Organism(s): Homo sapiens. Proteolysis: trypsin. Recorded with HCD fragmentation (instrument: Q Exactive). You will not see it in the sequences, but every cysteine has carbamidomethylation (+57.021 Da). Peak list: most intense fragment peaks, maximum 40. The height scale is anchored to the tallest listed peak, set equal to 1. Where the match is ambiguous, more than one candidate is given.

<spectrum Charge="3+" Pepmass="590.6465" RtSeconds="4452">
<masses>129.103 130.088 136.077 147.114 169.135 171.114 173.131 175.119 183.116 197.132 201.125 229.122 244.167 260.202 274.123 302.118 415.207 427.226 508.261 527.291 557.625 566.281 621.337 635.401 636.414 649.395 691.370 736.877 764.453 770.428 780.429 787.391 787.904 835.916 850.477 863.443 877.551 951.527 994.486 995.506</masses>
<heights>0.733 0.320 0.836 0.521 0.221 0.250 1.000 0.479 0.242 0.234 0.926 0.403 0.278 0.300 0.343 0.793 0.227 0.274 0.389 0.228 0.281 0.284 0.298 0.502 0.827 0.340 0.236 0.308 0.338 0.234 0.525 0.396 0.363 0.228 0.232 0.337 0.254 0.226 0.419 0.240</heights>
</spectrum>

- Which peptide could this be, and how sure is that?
  VPTIDIHMNQIGFER (confidence 99%)

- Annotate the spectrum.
  y1 175.119, y4 508.261, y5 621.337, y7 863.443, y8 994.486, y9++ 566.281, y12++ 736.877, y13++ 787.391, y14++ 835.916, b2 197.132, a2 169.135

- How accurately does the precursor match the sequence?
  Against the calculated m/z of 590.6383, the error is +13.9 ppm.

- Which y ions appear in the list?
  y1, y4, y5, y7, y8, y9, y12, y13 and y14.

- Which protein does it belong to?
  Procollagen-lysine,2-oxoglutarate 5-dioxygenase 1 (PLOD1, Q02809), residues 596 to 610.